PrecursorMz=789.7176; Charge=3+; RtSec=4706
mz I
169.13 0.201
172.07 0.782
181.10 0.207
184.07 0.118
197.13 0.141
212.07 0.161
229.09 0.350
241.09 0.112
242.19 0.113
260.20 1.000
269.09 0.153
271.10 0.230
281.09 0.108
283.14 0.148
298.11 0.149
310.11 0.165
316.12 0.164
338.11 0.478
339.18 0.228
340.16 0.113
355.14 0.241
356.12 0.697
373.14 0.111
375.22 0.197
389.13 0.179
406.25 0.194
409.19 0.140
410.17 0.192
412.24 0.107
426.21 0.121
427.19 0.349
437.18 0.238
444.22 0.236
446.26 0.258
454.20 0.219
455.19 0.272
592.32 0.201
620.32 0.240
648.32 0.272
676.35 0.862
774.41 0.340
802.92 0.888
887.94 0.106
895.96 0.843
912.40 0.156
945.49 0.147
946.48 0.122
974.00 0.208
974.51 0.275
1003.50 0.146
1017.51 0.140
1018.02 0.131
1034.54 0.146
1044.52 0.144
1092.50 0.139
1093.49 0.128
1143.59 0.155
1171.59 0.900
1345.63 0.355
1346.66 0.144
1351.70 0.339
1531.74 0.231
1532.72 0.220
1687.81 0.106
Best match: NGGSGVWGPVPM[Carbamidomethyl]PANAAVSDADLK
Certainty: very low, 25%
Not ruled out: none of these [moderate, 75%]
Neutral mass: 2366.131 Da
Fragment annotation: 172.07: b2 | 212.07: b3-NH3 | 229.09: b3 | 242.19: y2-H2O | 260.20: y2 | 283.14: PAN internal | 298.11: b4-H2O | 316.12: b4 | 355.14: b5-H2O | 356.12: b5-NH3 | 373.14: b5 | 375.22: y3 | 389.13: SDAD internal | 446.26: y4 | 454.20: b6-H2O | 455.19: b6-NH3 | 648.32: y6 | 1003.50: y10 | 1017.51: y20-H2O^2 | 1171.59: y12

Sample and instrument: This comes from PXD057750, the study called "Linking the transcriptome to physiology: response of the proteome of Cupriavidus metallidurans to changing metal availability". Derived from Cupriavidus metallidurans CH34. The protease used was trypsin. Which instrument and fragmentation? Orbitrap Exploris 480 and HCD.